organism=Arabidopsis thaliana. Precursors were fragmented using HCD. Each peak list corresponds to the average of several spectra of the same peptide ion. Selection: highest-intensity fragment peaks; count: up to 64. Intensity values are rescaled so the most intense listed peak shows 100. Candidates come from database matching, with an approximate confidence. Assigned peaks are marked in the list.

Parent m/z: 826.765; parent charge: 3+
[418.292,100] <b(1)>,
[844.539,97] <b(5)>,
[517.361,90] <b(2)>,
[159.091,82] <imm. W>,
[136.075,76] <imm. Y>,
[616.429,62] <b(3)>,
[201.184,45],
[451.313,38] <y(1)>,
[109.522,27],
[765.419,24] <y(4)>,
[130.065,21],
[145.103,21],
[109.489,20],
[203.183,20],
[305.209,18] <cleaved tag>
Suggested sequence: [iTRAQ8plex]-LVVLDMYTQWC[Carbamidomethyl]GPC[Carbamidomethyl]K[iTRAQ8plex]
How sure: about even
Alternatives: [iTRAQ8plex]-IVVLDMYTQWC[Carbamidomethyl]GPC[Carbamidomethyl]K[iTRAQ8plex] [about even]